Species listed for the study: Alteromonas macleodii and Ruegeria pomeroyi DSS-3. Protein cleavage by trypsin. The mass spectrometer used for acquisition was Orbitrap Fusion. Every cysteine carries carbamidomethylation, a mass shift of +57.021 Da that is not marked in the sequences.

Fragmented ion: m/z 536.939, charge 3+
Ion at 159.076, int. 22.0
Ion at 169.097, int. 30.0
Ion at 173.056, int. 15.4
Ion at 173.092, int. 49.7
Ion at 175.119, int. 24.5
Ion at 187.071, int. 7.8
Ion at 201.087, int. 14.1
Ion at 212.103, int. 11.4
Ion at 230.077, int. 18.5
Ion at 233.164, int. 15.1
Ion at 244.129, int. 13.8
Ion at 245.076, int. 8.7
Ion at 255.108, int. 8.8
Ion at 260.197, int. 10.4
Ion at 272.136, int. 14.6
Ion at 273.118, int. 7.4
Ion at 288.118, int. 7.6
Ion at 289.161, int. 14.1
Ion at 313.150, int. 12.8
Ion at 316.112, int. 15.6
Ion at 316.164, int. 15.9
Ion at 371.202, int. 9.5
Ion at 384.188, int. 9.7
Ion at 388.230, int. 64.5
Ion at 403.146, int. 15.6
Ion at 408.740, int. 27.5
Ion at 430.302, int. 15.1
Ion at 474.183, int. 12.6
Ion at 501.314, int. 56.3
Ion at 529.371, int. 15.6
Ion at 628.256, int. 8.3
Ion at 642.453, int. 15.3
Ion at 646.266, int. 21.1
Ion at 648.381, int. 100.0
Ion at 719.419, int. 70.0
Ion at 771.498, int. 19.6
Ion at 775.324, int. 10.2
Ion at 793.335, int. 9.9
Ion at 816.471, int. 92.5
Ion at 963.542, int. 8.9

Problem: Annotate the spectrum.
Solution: y1 +R (175.12), y2 +N (289.16), y3 +V (388.23), y4 +I (501.31), y5 +F (648.38), y6 +A (719.42), y7 +P (816.47), y7++ (408.74), y8 +F (963.54), b2 +TA (173.09), b3 +A (244.13), b7 (646.27), b8 +F (793.34), y2-NH3 (272.14), y3-NH3 (371.20), b4-H2O (313.15), b5-H2O (384.19), b7-H2O (628.26), b8-H2O (775.32), AS internal (159.08), PA internal (169.10), AE internal (201.09), ED internal (245.08), SAE internal (288.12), AED internal (316.11), FPA internal (316.16), SAED internal (403.15)

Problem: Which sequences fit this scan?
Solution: TAASAEDFPAFIVNR
Confidence: high

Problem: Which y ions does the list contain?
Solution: y1, y2, y3, y4, y5, y6, y7 and y8.